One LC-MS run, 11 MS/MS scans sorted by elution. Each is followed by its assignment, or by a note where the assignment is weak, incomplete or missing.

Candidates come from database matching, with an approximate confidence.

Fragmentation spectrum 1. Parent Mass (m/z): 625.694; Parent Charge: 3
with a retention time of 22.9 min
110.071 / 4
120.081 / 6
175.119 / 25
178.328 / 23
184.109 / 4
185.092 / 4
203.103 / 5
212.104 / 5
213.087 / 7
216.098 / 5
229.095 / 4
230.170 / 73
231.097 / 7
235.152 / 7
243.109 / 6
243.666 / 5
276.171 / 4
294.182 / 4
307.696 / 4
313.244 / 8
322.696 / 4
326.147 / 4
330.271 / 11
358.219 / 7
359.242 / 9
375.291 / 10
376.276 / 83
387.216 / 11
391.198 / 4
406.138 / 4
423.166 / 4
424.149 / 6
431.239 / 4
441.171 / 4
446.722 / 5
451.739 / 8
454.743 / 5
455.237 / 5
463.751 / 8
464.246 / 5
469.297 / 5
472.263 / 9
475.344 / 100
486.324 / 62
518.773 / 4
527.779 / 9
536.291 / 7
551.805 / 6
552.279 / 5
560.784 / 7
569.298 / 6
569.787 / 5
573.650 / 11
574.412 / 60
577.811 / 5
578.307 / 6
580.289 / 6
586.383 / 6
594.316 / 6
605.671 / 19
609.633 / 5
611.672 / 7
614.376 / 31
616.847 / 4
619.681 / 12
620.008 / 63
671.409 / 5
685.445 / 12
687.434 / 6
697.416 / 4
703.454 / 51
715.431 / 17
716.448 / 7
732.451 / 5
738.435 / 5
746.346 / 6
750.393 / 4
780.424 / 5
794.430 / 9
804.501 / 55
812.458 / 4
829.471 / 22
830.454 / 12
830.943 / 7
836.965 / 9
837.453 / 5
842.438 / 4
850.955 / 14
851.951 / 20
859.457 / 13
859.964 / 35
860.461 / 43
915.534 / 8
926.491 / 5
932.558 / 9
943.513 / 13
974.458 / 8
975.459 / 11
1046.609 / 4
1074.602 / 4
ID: K[+229.1629]QQTNNQTEVVK[+229.1629] (confidence 95%)
Taxon: Homo sapiens
Stretches of unproven order: K1-Q2
Peak assignments: 475.344 is y2 | 376.276 is y1 | 230.170 is whole tag | 486.324 is b2 | 574.412 is y3 | 804.501 is y5 | 703.454 is y4 | 614.376 is b3 | 829.471 is b5 | 715.431 is b4 | 943.513 is b6 | 685.445 is y4-H2O | 330.271 is a1 | 932.558 is y6 | 472.263 is b6++ | 527.779 is b7-NH3++ | 915.534 is y6-NH3 | 463.751 is b6-NH3++ | 536.291 is b7++ | 231.097 is int. TE | 235.152 is b2-NH3++ | 213.087 is int. TE-H2O | 358.219 is b4++ | 687.434 is a4 | 586.383 is a3 | 578.307 is b8-NH3++ | 243.109 is int. NQ | 926.491 is b6-NH3 | 216.098 is int. TN | 243.666 is b2++ | 577.811 is b8-H2O++ | 469.297 is b2-NH3 | 203.103 is int. TE-CO | 229.095 is int. NN | 750.393 is b11++ | 1046.609 is y7 | 697.416 is b4-H2O | 812.458 is b5-NH3 | 307.696 is b3++

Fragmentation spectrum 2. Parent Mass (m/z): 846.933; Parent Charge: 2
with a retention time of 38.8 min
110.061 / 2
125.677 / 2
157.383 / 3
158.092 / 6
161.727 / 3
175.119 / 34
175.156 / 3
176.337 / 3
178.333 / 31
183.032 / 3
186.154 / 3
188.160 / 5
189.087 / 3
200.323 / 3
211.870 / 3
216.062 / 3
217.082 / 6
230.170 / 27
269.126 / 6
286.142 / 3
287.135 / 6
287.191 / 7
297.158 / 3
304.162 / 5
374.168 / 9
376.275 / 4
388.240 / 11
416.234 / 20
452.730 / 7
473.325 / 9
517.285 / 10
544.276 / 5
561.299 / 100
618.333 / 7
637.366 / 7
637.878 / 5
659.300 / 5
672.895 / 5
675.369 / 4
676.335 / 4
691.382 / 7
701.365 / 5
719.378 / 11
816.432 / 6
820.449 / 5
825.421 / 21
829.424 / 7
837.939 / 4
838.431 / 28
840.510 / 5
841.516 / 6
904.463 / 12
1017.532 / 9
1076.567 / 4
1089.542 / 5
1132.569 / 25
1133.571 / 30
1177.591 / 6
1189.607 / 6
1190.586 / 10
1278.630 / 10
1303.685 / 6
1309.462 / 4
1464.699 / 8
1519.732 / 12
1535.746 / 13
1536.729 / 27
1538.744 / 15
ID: [+229.1629]-GETTTQGLDGLSER (confidence 99%)
Stretches of unproven order: Q6-G7, L11-S12
Peak assignments: 561.299 is y5 | 175.119 is y1 | 1133.571 is b9 iso1 | 838.431 is precursor-NH3++ | 230.170 is whole tag | 1132.569 is b9 | 416.234 is b2 | 904.463 is b7 | 388.240 is a2 | 719.378 is b5 | 517.285 is b3 | 1017.532 is b8 | 374.168 is y3-NH3 | 829.424 is b6-H2O | 618.333 is b4 | 287.191 is b1 | 691.382 is a5 | 158.092 is y1-NH3 | 287.135 is y2-NH3 | 217.082 is int. SE | 1189.607 is b10 | 659.300 is y6-NH3 | 544.276 is y5-NH3 | 304.162 is y2 | 701.365 is b5-H2O | 676.335 is y6 | 837.939 is precursor-H2O++ | 286.142 is int. GLD | 189.087 is int. SE-CO

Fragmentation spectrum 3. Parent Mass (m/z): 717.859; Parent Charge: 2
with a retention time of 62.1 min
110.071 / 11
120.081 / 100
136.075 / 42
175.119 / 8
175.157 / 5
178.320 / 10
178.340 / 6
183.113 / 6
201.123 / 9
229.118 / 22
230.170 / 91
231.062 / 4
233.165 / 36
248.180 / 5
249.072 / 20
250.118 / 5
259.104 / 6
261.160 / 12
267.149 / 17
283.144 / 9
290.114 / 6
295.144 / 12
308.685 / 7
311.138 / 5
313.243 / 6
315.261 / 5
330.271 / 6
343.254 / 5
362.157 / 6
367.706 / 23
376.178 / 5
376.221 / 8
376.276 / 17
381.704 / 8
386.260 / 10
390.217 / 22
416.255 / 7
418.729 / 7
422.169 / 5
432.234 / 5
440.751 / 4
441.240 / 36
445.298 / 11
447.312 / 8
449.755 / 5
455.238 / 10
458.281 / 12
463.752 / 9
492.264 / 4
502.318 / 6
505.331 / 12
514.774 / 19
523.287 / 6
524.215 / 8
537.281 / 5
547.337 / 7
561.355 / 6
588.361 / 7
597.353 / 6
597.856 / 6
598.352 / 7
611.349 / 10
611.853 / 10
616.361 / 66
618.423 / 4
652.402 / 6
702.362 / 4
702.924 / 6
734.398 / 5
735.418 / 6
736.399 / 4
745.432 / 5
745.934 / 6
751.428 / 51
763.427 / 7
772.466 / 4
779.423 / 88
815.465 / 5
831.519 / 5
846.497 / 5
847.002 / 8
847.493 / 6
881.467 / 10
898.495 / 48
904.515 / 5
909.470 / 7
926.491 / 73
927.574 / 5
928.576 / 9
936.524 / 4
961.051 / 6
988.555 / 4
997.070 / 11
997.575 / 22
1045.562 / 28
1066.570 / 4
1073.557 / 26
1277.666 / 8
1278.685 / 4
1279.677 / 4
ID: K[+229.1629]SGNYFFLDD (confidence 75%)
Peak assignments: 120.081 is immonium F | 230.170 is whole tag | 779.423 is b5 | 926.491 is b6 | 616.361 is b4 | 751.428 is a5 | 898.495 is a6 | 136.075 is immonium Y | 1045.562 is a7 | 1073.557 is b7 | 390.217 is b5++ | 249.072 is y2 | 445.298 is b2 | 455.238 is b6-NH3++ | 463.752 is b6++ | 381.704 is b5-NH3++ | 598.352 is b4-H2O | 909.470 is b6-NH3 | 502.318 is b3 | 259.104 is int. SGN | 330.271 is a1 | 362.157 is y3 | 537.281 is b7++ | 422.169 is int. SGNY | 231.062 is y2-H2O

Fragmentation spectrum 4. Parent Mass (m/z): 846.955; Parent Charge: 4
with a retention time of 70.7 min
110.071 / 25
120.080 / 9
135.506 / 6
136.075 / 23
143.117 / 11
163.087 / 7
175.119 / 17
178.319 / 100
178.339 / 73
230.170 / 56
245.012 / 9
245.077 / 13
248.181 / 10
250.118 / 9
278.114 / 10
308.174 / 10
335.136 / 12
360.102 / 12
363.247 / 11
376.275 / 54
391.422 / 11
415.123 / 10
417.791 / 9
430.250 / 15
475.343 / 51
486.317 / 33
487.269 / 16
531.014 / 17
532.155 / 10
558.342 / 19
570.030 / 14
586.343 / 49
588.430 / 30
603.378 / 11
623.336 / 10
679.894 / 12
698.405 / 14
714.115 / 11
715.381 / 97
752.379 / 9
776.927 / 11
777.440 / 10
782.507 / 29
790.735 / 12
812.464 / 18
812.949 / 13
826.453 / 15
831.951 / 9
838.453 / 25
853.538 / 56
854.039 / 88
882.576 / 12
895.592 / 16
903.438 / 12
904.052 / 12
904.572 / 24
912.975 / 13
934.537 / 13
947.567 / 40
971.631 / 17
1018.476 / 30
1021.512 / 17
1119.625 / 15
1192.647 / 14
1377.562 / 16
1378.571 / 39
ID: [+229.1629]-EAGVEMGDEDDLSTPNEK[+229.1629]LLGHLVK[+229.1629] selected as M+1 (confidence 99%)
Taxon: Homo sapiens
Stretches of unproven order: E1-A2, M6-G7, E9-D11, P15-L19
Peak assignments: 715.381 is b5 | 854.039 is y11++ iso1 | 853.538 is y11++ | 230.170 is whole tag | 376.275 is y1 | 475.343 is y2 | 586.343 is b4 | 947.567 is y13++ | 1378.571 is b11 iso1 | 588.430 is y3 | 1018.476 is b8 | 782.507 is y5 | 110.071 is immonium H | 558.342 is a4 | 1377.562 is b11 | 487.269 is b3 | 895.592 is y6 | 430.250 is b2 | 698.405 is int. PNEK[+229.1629] | 904.052 is y12++ | 360.102 is int. DED | 903.438 is b7 | 363.247 is y4++ | 308.174 is int. LGH

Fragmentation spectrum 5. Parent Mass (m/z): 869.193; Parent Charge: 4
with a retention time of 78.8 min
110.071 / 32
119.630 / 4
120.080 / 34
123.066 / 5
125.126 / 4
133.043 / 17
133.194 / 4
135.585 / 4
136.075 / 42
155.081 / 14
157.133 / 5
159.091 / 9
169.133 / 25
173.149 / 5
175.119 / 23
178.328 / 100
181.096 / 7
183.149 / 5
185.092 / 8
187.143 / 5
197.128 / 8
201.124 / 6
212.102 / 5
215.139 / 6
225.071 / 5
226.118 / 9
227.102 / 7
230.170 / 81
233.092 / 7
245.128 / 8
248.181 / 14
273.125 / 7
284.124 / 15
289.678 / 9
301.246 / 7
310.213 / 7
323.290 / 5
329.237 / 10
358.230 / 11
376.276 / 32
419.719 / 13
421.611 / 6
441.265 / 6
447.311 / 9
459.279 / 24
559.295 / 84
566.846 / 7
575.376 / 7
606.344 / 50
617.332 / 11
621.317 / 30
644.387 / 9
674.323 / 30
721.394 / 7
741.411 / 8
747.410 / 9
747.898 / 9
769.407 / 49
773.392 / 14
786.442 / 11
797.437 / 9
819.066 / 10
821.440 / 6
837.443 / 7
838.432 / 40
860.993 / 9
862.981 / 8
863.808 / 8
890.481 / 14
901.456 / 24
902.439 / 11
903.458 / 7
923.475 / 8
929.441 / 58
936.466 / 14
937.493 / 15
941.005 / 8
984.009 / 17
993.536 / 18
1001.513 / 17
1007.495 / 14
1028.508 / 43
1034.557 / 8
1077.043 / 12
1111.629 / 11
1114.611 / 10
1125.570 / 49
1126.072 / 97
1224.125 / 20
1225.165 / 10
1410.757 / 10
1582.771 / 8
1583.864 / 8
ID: [+229.1629]-QTFYC[+57.0215]VPVPGESTWVK[+229.1629]EAYVN[+0.9840]ANQAR (confidence 98%)
Taxon: Homo sapiens
Stretches of unproven order: V8-P9, G10-E11, S12-V15, K16-E17, A22-A25
Peak assignments: 559.295 is y5 | 230.170 is whole tag | 929.441 is b5 | 606.344 is b3 | 769.407 is b4 | 1125.570 is b7 | 1028.508 is b6 | 136.075 is immonium Y | 120.080 is immonium F | 674.323 is y6 | 459.279 is b2 | 175.119 is y1 | 133.043 is immonium C(cam) | 984.009 is y15++ | 284.124 is int. PGE | 936.466 is y8 | 773.392 is y7 | 1007.495 is y9 | 1077.043 is y17++ | 358.230 is b1 | 747.410 is y11++ | 159.091 is immonium W | 741.411 is a4 | 441.265 is b2-H2O

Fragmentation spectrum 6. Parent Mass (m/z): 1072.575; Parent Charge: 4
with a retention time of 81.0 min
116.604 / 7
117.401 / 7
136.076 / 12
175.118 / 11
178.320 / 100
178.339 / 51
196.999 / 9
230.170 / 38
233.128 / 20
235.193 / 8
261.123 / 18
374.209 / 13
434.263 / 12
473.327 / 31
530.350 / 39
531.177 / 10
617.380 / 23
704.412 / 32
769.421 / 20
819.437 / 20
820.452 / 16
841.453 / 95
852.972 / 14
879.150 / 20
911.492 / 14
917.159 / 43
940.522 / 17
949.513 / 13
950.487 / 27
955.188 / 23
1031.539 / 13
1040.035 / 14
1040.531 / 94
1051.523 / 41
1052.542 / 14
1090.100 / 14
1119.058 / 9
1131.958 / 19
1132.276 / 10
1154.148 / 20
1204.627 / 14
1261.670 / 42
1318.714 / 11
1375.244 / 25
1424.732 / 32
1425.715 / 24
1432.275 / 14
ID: [+229.1629]-EAAEK[+229.1629]AK[+229.1629]C[+57.0215]ELSSSVQTDINLPYLTMDSSGPK[+229.1629] selected as M+1 (confidence 90%)
Taxon: Homo sapiens
Stretches of unproven order: E1-E9, L10-D17, P21-L23, P30-K31
Peak assignments: 841.453 is b17+++ | 917.159 is b19+++ | 1261.670 is b17++ | 1051.523 is y8 | 530.350 is y3 | 230.170 is whole tag | 1424.732 is y11 | 704.412 is y5 | 473.327 is y2 | 950.487 is y7 | 1375.244 is b19++ | 617.380 is y4 | 819.437 is y6 | 879.150 is b18+++ | 233.128 is int. PY-CO | 769.421 is y12++ | 261.123 is int. PY | 852.972 is b9++ | 1031.539 is b13-NH3++ | 374.209 is int. LPY | 136.076 is immonium Y

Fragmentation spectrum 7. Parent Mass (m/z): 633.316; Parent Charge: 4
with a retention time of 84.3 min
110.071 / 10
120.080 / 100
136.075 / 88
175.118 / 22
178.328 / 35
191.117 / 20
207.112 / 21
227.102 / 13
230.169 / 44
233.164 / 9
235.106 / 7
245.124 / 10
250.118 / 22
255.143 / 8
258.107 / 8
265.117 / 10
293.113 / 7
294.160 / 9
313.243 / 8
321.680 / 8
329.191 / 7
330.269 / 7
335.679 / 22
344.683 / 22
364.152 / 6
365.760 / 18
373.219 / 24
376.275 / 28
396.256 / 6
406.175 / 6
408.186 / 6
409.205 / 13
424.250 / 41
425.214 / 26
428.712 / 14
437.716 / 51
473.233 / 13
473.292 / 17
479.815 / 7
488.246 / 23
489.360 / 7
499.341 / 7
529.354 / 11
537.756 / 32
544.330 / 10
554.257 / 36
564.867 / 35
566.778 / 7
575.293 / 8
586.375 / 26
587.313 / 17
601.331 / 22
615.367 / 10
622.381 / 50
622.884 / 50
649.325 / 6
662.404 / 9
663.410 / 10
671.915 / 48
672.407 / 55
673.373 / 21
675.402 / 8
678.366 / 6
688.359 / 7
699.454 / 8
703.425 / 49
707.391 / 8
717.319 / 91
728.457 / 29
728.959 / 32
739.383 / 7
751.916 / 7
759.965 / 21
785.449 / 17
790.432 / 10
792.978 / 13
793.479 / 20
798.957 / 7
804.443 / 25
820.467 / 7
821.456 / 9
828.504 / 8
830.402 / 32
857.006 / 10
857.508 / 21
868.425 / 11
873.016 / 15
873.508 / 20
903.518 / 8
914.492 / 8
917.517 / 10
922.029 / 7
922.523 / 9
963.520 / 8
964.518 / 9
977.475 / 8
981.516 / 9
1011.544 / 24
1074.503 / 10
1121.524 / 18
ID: NYQEAK[+229.1629]DAFLGSFLYEYSR (confidence 99%)
Taxon: Bos taurus
Stretches of unproven order: N1-Q3, E4-K6, D7-A8, F9-L10, G11-S12, Y17-S18
Peak assignments: 120.080 is immonium F | 717.319 is y5 | 136.075 is immonium Y | 230.169 is whole tag | 554.257 is y4 | 830.402 is y6 | 425.214 is y3 | 250.118 is a2 | 175.118 is y1 | 673.373 is int. EAK[+229.1629]D | 1121.524 is y9 | 245.124 is y2-NH3 | 615.367 is int. AK[+229.1629]DA | 544.330 is int. AK[+229.1629]D | 964.518 is b6 iso1 | 963.520 is b6 | 575.293 is b8++ | 977.475 is y7 | 566.778 is b8-NH3++ | 406.175 is b3 | 408.186 is y3-NH3

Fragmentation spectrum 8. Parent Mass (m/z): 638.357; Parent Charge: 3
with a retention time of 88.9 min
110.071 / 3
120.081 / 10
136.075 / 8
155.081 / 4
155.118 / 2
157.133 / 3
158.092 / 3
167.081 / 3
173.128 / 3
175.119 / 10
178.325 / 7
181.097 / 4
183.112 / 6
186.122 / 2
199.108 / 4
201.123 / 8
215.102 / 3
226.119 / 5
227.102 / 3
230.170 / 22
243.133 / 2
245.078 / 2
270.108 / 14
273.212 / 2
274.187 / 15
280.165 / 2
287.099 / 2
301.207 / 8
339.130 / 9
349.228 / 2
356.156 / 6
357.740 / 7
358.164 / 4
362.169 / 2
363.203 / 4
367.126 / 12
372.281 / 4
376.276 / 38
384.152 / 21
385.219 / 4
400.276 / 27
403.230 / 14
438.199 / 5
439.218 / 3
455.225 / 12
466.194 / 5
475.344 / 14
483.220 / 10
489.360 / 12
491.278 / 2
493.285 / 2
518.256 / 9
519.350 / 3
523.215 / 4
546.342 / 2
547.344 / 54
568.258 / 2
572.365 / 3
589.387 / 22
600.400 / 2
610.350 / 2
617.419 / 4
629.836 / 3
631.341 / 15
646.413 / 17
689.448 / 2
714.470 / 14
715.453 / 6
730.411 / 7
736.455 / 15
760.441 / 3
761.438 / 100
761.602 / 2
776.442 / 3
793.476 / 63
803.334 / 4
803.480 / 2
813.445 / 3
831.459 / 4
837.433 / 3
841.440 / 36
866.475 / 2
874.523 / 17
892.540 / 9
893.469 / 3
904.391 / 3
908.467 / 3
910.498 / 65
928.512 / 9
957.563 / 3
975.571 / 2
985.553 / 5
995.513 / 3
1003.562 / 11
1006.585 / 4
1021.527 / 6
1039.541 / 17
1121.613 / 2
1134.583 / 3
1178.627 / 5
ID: [+229.1629]-AVFVDLEPT[-18.0106]VIDEVR (confidence 75%); else [+229.1629]-AVFVDLE[-18.0106]PTVIDEVR (confidence 10%)
These differ only in where the modification sits.
Peak assignments under the best match: 761.438 is b5 | 910.498 is y8 | 547.344 is b3 | 400.276 is b2 | 230.170 is whole tag | 874.523 is b6 | 646.413 is b4 | 1039.541 is y9 | 631.341 is y5 | 274.187 is y2 | 403.230 is y3 | 1003.562 is b7 | 175.119 is y1 | 120.081 is immonium F | 518.256 is y4 | 301.207 is b1 | 730.411 is y6 | 183.112 is int. T[-18.0106]V | 1021.527 is y9-H2O | 985.553 is b7-H2O | 385.219 is y3-H2O | 199.108 is int. EP-CO | 372.281 is a2 | 181.097 is int. PT[-18.0106] | 215.102 is int. VD | 227.102 is int. EP | 893.469 is y8-NH3 | 519.350 is a3 | 813.445 is y7 | 158.092 is y1-NH3 | 245.078 is int. DE | 280.165 is int. PT[-18.0106]V | 155.118 is int. T[-18.0106]V-CO | 273.212 is a1 | 975.571 is a7 | 362.169 is int. FVD | 243.133 is int. LE

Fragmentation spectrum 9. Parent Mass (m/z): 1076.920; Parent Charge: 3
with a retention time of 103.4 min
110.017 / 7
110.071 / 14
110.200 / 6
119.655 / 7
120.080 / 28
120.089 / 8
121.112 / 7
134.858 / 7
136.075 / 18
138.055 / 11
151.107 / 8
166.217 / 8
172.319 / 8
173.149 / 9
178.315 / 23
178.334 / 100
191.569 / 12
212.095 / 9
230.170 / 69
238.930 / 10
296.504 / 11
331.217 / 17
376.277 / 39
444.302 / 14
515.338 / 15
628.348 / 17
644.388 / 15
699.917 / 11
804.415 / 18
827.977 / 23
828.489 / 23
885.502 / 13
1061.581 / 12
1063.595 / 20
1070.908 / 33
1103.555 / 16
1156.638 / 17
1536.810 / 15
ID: [+229.1629]-TIAEC[+57.0215]LADELIN[+0.9840]AAK[+229.1629]GSSNSYAIK[+229.1629] selected as M+1 (confidence 75%); else [+229.1629]-TIAEC[+57.0215]LADELINAAK[+229.1629]GSSN[+0.9840]SYAIK[+229.1629] selected as M+1 (confidence 15%)
Taxon: Homo sapiens
Peak assignments under the best match: 230.170 is whole tag | 376.277 is y1 | 1070.908 is precursor-NH3+++ | 827.977 is y12++ | 136.075 is immonium Y | 804.415 is b5 | 331.217 is b1 | 1103.555 is b8 | 644.388 is b4 | 515.338 is b3 | 444.302 is b2 | 885.502 is y13++

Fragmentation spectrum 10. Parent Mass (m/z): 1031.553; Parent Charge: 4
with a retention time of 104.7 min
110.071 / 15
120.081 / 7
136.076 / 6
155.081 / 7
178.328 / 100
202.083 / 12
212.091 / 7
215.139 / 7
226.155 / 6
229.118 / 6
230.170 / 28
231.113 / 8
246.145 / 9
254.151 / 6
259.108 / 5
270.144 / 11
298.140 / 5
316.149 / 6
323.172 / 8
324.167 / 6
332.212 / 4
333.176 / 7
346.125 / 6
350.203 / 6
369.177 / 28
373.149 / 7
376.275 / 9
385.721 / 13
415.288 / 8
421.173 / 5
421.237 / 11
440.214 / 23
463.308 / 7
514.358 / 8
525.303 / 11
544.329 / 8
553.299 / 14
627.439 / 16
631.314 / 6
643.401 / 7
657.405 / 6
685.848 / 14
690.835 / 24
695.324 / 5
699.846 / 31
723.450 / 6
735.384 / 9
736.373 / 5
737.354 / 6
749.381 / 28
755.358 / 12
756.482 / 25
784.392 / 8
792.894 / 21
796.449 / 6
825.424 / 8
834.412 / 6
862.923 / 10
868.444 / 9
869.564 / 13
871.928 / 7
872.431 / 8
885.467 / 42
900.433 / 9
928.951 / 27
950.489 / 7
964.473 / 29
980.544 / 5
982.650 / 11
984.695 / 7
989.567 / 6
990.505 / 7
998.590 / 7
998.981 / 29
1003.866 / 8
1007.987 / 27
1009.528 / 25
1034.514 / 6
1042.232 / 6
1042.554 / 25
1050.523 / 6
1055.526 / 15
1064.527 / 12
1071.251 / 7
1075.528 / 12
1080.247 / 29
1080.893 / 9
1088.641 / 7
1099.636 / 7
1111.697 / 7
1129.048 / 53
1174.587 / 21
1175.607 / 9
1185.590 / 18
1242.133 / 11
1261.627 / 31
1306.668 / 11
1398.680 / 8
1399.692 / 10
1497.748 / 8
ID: [+229.1629]-WNTEDK[+72.0211]VSHVSTGGGASLELLEGK[+229.1629]VLPGVDALSNI (confidence 35%)
Peak assignments: 1129.048 is b19++ | 885.467 is y9 | 1261.627 is b8 | 699.846 is b9++ | 998.981 is b17-H2O++ | 1080.247 is b26+++ | 964.473 is b16++ | 230.170 is whole tag | 369.177 is int. PGVD | 749.381 is b10++ | 1007.987 is b17++ | 928.951 is b15++ | 1042.554 is b25+++ | 1009.528 is b24+++ | 690.835 is b9-H2O++ | 440.214 is int. PGVDA | 792.894 is b11++ | 1174.587 is b7 | 1185.590 is b20++ | 627.439 is int. GK[+229.1629]VL | 110.071 is immonium H | 1055.526 is b18-H2O++ | 553.299 is int. PGVDAL | 1075.528 is b6 | 1064.527 is b18++ | 202.083 is int. SN | 1306.668 is b22++ | 1242.133 is b21++ | 1399.692 is b9 iso1 | 862.923 is b13-H2O++ | 246.145 is y2 | 868.444 is y9-NH3 | 900.433 is b14++ | 872.431 is b13++ iso1 | 544.329 is int. EGK[+229.1629] | 514.358 is int. GK[+229.1629]V | 1398.680 is b9 | 1497.748 is b10 | 415.288 is int. GK[+229.1629] | 784.392 is b11-NH3++ | 333.176 is y3 | 998.590 is y17++ | 155.081 is int. PG | 643.401 is int. EGK[+229.1629]V | 871.928 is b13++ | 834.412 is b12-H2O++ | 346.125 is int. TED | 254.151 is int. PGV | 316.149 is y3-NH3 | 989.567 is y17-H2O++ | 229.118 is y2-NH3 | 631.314 is b8++ | 324.167 is int. VSH | 980.544 is y10-H2O

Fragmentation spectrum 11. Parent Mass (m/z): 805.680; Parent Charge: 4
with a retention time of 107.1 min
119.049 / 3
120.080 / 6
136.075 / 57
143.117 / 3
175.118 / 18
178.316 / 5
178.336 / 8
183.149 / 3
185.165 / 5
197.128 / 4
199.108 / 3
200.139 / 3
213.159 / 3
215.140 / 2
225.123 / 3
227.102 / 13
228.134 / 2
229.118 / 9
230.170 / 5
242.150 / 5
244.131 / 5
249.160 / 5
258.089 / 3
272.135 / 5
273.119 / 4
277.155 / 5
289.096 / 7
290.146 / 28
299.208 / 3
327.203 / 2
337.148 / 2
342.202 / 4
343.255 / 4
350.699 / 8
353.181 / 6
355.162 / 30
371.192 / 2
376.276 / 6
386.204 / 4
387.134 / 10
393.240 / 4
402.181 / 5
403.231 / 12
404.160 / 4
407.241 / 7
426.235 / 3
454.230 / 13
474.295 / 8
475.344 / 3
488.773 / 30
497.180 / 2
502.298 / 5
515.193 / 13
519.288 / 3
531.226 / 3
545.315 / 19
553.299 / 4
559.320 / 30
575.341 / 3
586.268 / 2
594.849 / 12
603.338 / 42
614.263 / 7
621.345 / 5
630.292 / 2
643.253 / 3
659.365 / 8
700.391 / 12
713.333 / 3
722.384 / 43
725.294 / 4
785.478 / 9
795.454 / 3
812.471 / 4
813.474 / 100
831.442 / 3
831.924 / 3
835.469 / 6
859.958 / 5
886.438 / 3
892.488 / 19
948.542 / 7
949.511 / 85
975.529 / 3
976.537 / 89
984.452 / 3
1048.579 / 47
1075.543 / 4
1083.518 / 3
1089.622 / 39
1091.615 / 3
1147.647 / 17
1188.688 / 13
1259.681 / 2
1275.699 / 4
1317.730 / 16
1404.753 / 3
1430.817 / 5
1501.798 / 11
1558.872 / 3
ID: [+229.1629]-LMEPIYLVEIQC[+57.0215]PEQVVGGIYGVLN[+0.9840]R (confidence 99%)
Taxon: Homo sapiens
Stretches of unproven order: none
Peak assignments: 813.474 is b5 | 976.537 is b6 | 949.511 is y9 | 136.075 is immonium Y | 1048.579 is y10 | 722.384 is y6 | 603.338 is b3 | 1089.622 is b7 | 355.162 is int. PEQ | 559.320 is y5 | 290.146 is y2 | 892.488 is y8 | 175.118 is y1 | 1147.647 is y11 | 1317.730 is b9 | 1188.688 is b8 | 454.230 is int. PEQV | 227.102 is int. EP | 515.193 is int. QC[+57.0215]PE | 700.391 is b4 | 403.231 is y3 | 1501.798 is y14 | 387.134 is int. C[+57.0215]PE | 229.118 is int. VE | 785.478 is a5 | 474.295 is b2 | 948.542 is a6 | 289.096 is int. QC[+57.0215] | 835.469 is y7 | 353.181 is y6-NH3++ | 402.181 is int. IQC[+57.0215] | 249.160 is int. IY-CO | 502.298 is y4 | 1430.817 is b10 | 272.135 is y2-H2O | 185.165 is int. LV-CO | 230.170 is whole tag | 242.150 is int. IQ | 277.155 is int. IY | 342.202 is int. LVE | 1275.699 is y12 | 273.119 is y2-NH3 | 386.204 is y3-NH3 | 343.255 is b1 | 553.299 is int. PEQVV | 199.108 is int. EP-CO | 1558.872 is b11 | 531.226 is int. EIQC[+57.0215] | 1404.753 is y13 | 213.159 is int. LV | 258.089 is int. C[+57.0215]P | 575.341 is a3 | 200.139 is int. QV-CO | 886.438 is y16-H2O++ | 228.134 is int. QV | 327.203 is int. QVV | 337.148 is int. PEQ-H2O | 371.192 is int. EIQ

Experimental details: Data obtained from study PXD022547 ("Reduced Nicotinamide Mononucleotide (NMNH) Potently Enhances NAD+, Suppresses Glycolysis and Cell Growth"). Origin (species): Homo sapiens. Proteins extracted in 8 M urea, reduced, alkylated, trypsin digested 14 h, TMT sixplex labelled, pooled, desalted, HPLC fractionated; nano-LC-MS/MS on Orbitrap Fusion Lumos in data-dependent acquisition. Conditions of this sample: material: cultured cells. Cleaved with trypsin. Mass spectrometer Orbitrap Fusion Lumos, fragmentation HCD.